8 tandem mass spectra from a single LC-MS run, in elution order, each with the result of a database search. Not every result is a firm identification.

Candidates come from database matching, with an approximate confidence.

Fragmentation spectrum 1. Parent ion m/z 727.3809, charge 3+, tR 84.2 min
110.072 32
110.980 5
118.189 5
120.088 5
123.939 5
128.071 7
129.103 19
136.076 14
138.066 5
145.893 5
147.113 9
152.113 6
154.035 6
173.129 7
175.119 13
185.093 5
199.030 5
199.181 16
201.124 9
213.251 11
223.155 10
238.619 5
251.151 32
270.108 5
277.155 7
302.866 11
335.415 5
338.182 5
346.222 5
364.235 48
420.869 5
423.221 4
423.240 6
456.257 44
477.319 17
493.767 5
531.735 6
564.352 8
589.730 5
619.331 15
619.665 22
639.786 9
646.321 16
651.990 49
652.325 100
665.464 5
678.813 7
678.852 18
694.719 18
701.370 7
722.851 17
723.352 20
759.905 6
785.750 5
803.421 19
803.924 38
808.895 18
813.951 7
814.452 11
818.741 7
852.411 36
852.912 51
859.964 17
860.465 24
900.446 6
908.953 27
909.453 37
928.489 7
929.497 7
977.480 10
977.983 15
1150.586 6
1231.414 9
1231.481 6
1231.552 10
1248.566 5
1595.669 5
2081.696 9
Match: LIHLSTAPEASLPARS(ph)PPSR (confidence 0.85); something unlisted (confidence 0.15)
Intensity explained: 61% | Cleavages seen: 7 of 19 | From protein: Adhesion G protein-coupled receptor B1 (ADGRB1, O14514) | Organism: Homo sapiens | Neutral mass: 2179.121 Da
Peak annotations: y1 at 175.12, y4 at 456.26, y13++ at 722.85, y15++ at 808.90, y16++ at 852.41, y17++ at 908.95, y18++ at 977.48, y18+++ at 651.99, b3 at 364.24, b4 at 477.32, b5 at 564.35, y15-H3PO4++ at 759.91, y16-H3PO4++ at 803.42, y17-H3PO4++ at 859.96, y17-NH3++ at 900.45, y18-H3PO4++ at 928.49, b3-H2O at 346.22, b16-H3PO4++ at 813.95, a2 at 199.18, parent-H3PO4+++ at 694.72, internal HLS at 338.18, immonium H at 110.07, y18+++ iso1 at 652.33, y13++ iso1 at 723.35, b16-H3PO4++ iso1 at 814.45, y16++ iso1 at 852.91, y17-H3PO4++ iso1 at 860.47, y17++ iso1 at 909.45, y18++ iso1 at 977.98

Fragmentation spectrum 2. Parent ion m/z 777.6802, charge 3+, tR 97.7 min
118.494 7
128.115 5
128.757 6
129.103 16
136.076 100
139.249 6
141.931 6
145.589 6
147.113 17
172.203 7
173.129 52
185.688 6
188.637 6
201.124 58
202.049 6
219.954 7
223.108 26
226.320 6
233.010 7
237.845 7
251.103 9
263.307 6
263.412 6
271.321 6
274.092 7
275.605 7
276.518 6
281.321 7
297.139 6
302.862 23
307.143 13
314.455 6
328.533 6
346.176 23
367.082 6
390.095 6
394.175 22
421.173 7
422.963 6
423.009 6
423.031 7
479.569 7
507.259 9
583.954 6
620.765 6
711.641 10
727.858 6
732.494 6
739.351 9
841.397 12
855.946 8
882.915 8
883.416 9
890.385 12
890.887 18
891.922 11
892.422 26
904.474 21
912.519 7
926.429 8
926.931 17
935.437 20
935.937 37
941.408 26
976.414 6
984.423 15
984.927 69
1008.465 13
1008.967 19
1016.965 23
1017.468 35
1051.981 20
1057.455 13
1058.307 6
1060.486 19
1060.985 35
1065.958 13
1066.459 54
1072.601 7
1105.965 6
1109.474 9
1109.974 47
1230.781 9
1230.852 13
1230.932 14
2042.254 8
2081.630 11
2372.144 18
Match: LSYSTSQEFSS(ph)REELLSC(cam)K (confidence 0.45); LSYSTSQEFS(ph)SREELLSC(cam)K (confidence 0.40); LSYSTS(ph)QEFSSREELLSC(cam)K (confidence 0.10)
From protein: Protein FAM171A1 (FAM171A1, Q5VUB5) | Organism: Homo sapiens | Neutral mass: 2330.019 Da
Peak annotations (first sequence): y1 at 147.11, y2 at 307.14, y3 at 394.18, y4 at 507.26, y14++ at 890.39, y16++ at 984.42, y17++ at 1065.96, y18++ at 1109.47, b2 at 201.12, y1-H2O at 129.10, y14-H3PO4++ at 841.40, y15-H3PO4++ at 891.92, y16-H3PO4++ at 935.44, y17-H3PO4++ at 1016.97, y18-H3PO4++ at 1060.49, b3-H2O at 346.18, a2 at 173.13, immonium Y at 136.08, y14++ iso1 at 890.89, y16-H3PO4++ iso1 at 935.94, y17-H3PO4++ iso1 at 1017.47, y18-H3PO4++ iso1 at 1060.99

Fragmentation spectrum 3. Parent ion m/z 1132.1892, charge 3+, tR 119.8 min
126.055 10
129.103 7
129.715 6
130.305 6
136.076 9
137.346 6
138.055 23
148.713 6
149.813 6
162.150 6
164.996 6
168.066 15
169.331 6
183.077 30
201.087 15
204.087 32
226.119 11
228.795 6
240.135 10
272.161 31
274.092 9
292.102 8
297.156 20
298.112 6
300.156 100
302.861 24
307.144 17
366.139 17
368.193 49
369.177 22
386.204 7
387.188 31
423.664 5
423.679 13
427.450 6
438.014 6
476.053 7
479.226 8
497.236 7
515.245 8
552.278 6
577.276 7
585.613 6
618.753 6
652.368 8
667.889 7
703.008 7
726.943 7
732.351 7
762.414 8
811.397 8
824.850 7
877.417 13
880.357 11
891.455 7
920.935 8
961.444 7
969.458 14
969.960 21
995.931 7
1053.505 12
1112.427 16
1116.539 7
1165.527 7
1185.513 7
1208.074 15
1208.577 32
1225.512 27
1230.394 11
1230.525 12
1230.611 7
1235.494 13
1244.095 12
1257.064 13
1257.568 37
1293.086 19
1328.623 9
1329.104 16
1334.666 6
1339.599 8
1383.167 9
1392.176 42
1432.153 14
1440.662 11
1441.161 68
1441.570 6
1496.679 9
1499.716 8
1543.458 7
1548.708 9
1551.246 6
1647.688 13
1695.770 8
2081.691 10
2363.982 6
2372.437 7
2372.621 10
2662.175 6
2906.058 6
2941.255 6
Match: (ac)-SAVSQPQAAPSPLEKS(ph)PSTAILC(cam)NTC(cam)GNVC(cam)K (confidence 0.40); (ac)-SAVSQPQAAPS(ph)PLEKSPSTAILC(cam)NTC(cam)GNVC(cam)K (confidence 0.25); (ac)-SAVSQPQAAPSPLEKSPS(ph)TAILC(cam)NTC(cam)GNVC(cam)K (confidence 0.15); (ac)-SAVSQPQAAPSPLEKSPST(ph)AILC(cam)NTC(cam)GNVC(cam)K (confidence 0.10)
From protein: Actin-binding LIM protein 2 (ABLIM2, Q6H8Q1) | Organism: Homo sapiens | Neutral mass: 3393.546 Da
Peak annotations (first sequence): y2 at 307.14, y5 at 577.28, y9 at 1112.43, y10 at 1225.51, y22++ at 1257.06, y26++ at 1440.66, b2 at 201.09, b3 at 300.16, b4 at 387.19, b5 at 515.25, b8 at 811.40, y1-H2O at 129.10, y22-H3PO4++ at 1208.07, y26-NH3++ at 1432.15, b2-H2O at 183.08, b4-H2O at 369.18, b5-H2O at 497.24, a3 at 272.16, internal AAP at 240.14, internal PQA at 297.16, internal PQAA at 368.19, internal AVSQ at 386.20, internal PQAAPS at 552.28, internal PSPLEK at 652.37, y22-H3PO4++ iso1 at 1208.58, y22++ iso1 at 1257.57

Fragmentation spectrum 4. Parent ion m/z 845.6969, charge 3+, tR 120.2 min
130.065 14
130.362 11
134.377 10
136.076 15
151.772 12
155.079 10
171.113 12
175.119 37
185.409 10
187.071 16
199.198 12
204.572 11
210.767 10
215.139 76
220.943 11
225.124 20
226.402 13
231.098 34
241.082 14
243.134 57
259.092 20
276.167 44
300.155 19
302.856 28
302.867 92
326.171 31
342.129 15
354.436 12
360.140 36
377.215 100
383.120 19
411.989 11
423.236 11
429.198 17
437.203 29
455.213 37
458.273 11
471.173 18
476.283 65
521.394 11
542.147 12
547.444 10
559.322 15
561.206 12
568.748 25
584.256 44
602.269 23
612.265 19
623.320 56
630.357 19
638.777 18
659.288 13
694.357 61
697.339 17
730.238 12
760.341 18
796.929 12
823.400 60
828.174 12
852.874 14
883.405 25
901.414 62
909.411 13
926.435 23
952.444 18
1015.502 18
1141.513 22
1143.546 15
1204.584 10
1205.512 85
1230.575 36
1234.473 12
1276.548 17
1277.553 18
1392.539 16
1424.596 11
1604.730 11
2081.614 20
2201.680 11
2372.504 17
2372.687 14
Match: ELTEELGELEASS(ph)DEEAM(ox)VTTR (confidence 0.98)
Intensity explained: 58% | Cleavages seen: 13 of 21 | From protein: Isoform 5 of Ankyrin-2 (ANK2, Q01484-7) | Organism: Homo sapiens | Neutral mass: 2534.069 Da
Peak annotations: y1 at 175.12, y2 at 276.17, y3 at 377.22, y4 at 476.28, y5 at 623.32, y6 at 694.36, y7 at 823.40, y8 at 952.44, y10 at 1234.47, y12 at 1392.54, b2 at 243.13, b5 at 602.27, b8 at 901.41, b10 at 1143.55, y4-H2O at 458.27, y5-CH4SO at 559.32, y6-CH4SO at 630.36, y10-H3PO4++ at 568.75, y11-H3PO4++ at 612.27, b2-H2O at 225.12, b3-H2O at 326.17, b4-H2O at 455.21, b5-H2O at 584.26, b6-H2O at 697.34, b8-H2O at 883.41, a2 at 215.14, internal LG at 171.11, internal GE at 187.07, internal TE at 231.10, internal EE-H2O at 241.08, internal EE at 259.09, internal ELG at 300.16, internal TEE-H2O at 342.13, internal TEE at 360.14, internal EELG at 429.20

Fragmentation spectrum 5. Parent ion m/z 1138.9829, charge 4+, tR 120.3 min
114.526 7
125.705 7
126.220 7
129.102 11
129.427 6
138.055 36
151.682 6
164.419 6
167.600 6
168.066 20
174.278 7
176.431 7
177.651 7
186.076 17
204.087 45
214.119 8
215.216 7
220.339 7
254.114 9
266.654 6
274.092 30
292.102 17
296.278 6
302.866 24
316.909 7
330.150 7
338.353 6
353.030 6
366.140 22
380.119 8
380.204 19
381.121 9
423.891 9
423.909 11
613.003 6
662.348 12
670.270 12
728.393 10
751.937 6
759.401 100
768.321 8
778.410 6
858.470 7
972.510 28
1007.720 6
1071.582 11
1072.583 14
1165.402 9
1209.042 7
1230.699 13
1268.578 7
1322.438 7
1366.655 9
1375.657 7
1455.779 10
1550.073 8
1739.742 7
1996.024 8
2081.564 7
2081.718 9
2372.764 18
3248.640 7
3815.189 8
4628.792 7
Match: GEKDETEY(ph)EYSGSEEEEEEVPEQEGEPSSIVNVPGESTLR (confidence 0.30); GEKDETEYEY(ph)SGSEEEEEEVPEQEGEPSSIVNVPGESTLR (confidence 0.20); GEKDETEYEYS(ph)GSEEEEEEVPEQEGEPSSIVNVPGESTLR (confidence 0.05); something unlisted (confidence 0.45)
Neutral mass: 4551.902 Da
Peak annotations (first sequence): y6 at 662.35, y7 at 759.40, y7++ at 380.20, y8 at 858.47, y9 at 972.51, y10 at 1071.58, y14 at 1455.78, y14++ at 728.39, b19++ at 1165.40, internal PEQEGE at 670.27, y10 iso1 at 1072.58

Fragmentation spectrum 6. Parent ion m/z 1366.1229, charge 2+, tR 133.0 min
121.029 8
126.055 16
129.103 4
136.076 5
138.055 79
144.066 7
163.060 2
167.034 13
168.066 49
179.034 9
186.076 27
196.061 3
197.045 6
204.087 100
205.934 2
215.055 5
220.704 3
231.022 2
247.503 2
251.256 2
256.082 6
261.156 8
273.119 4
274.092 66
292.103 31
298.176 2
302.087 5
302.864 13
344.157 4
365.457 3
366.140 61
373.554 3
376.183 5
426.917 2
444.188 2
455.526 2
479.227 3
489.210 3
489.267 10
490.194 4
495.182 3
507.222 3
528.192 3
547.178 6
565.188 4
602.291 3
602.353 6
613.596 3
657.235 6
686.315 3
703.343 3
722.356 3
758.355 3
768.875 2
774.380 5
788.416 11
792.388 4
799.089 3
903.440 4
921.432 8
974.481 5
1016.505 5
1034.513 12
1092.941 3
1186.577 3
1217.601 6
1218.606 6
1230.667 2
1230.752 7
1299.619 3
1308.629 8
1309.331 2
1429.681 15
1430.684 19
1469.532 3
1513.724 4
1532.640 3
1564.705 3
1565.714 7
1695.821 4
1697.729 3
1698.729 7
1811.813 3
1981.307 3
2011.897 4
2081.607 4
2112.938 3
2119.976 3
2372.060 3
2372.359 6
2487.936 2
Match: TGNAYLTAELST(ph)PDGSVADGEILDNK (confidence 0.70); TGNAYLTAELS(ph)TPDGSVADGEILDNK (confidence 0.25)
From protein: Tripartite motif-containing protein 2 (TRIM2, Q9C040) | Organism: Homo sapiens | Neutral mass: 2730.231 Da
Peak annotations (first sequence): y2 at 261.16, y3 at 376.18, y4 at 489.27, y5 at 602.35, y7 at 788.42, y8 at 903.44, y9 at 974.48, y12 at 1217.60, y14 at 1429.68, y16 at 1697.73, b3 at 273.12, b4 at 344.16, b5 at 507.22, b8 at 792.39, b9 at 921.43, b10 at 1034.51, y1-H2O at 129.10, b5-H2O at 489.21, b5-NH3 at 490.19, b6-H2O at 602.29, b7-H2O at 703.34, b8-H2O at 774.38, b10-H2O at 1016.51, a5 at 479.23, immonium Y at 136.08, y12 iso1 at 1218.61, y14 iso1 at 1430.68

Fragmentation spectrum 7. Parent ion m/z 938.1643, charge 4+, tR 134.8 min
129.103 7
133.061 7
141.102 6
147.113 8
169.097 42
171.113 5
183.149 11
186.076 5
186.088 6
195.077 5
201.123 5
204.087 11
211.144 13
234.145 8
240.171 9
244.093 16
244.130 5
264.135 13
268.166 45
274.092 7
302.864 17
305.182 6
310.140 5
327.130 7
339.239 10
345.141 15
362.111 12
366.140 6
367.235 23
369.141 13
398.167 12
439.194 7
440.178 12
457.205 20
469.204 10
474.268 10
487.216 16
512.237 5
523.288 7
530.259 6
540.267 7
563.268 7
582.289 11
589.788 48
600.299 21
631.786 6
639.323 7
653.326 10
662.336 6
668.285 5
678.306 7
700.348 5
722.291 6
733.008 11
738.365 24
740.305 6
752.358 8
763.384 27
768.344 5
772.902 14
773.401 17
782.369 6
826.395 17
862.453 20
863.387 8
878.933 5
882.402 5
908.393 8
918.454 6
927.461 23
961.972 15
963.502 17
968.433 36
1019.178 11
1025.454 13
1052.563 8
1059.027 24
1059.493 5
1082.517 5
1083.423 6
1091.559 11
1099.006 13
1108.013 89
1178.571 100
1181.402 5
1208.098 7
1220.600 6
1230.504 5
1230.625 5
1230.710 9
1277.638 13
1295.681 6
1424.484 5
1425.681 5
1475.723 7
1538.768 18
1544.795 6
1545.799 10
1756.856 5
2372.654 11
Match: QEQAPVEDAGPT(ph)GANEDDSDVPAVVPLSEYDAVER (confidence 0.70); QEQAPVEDAGPTGANEDDS(ph)DVPAVVPLSEYDAVER (confidence 0.20)
From protein: A-kinase anchor protein 12 (AKAP12, Q02952) | Organism: Homo sapiens | Neutral mass: 3748.628 Da
Peak annotations (first sequence): y4 at 474.27, y6 at 752.36, y10 at 1178.57, y10++ at 589.79, y11 at 1277.64, y11++ at 639.32, y14 at 1544.80, y14++ at 772.90, b4 at 457.21, b6 at 653.33, b7 at 782.37, b9 at 968.43, b10 at 1025.45, y7-H2O at 863.39, b3-NH3 at 369.14, b4-H2O at 439.19, b4-NH3 at 440.18, internal DAG at 244.09, internal APV at 268.17, internal VPAV at 367.24, internal PVEDA at 512.24, y14++ iso1 at 773.40, y14 iso1 at 1545.80

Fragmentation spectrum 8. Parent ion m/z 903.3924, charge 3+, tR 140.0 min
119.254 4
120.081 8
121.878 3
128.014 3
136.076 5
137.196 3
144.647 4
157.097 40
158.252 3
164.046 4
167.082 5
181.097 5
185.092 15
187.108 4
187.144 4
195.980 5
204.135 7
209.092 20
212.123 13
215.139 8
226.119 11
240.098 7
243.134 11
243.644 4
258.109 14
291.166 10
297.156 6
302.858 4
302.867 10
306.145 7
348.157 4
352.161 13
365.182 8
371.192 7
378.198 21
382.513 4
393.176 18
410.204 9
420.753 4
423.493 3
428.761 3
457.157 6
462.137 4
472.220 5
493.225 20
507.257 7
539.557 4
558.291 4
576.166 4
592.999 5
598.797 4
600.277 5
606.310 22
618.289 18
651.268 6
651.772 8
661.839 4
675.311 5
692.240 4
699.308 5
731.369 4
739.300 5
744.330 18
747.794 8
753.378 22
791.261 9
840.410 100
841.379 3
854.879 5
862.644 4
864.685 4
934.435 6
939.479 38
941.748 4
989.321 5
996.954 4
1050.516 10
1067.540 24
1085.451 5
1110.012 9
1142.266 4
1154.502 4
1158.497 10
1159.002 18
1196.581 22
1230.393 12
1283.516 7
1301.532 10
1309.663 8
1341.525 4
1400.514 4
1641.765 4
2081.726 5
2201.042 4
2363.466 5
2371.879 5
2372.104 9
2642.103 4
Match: (pyro)-QPPSPQGS(ph)PEDDTLEQVSFLDSSGK (confidence 0.98)
Intensity explained: 69% | Cleavages seen: 16 of 24 | From protein: Ankyrin-3 (ANK3, Q12955) | Organism: Homo sapiens | Neutral mass: 2707.155 Da
Peak annotations: y2 at 204.14, y3 at 291.17, y4 at 378.20, y5 at 493.23, y6 at 606.31, y7 at 753.38, y8 at 840.41, y9 at 939.48, y10 at 1067.54, y11 at 1196.58, y11++ at 598.80, y12 at 1309.66, y21++ at 1158.50, b2 at 209.09, b3 at 306.15, b4 at 393.18, b6 at 618.29, b7 at 675.31, y2-NH3 at 187.11, y10-NH3 at 1050.52, y19-H3PO4++ at 996.95, b5-H2O at 472.22, b6-H2O at 600.28, b8-H3PO4 at 744.33, b9-H3PO4 at 841.38, b11-H3PO4 at 1085.45, b13-H3PO4 at 1301.53, a2 at 181.10, a4 at 365.18, internal PS-CO at 157.10, internal PS-H2O at 167.08, internal PS at 185.09, internal TL-CO at 187.14, internal TL at 215.14, internal PQ at 226.12, internal EQ-H2O at 240.10, internal LE at 243.13, internal EQ at 258.11, internal LEQ at 371.19, internal PSPQ at 410.20, internal PEDD at 457.16, internal PPSPQ at 507.26, immonium F at 120.08, y21++ iso1 at 1159.00

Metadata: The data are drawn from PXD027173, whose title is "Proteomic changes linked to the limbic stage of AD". Organism of origin: Homo sapiens. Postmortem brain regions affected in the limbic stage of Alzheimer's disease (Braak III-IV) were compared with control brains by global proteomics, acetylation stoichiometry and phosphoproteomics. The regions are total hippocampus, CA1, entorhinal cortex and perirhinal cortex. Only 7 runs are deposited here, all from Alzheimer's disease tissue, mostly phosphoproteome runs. enzyme=trypsin. Recorded with HCD fragmentation (instrument: Q Exactive HF).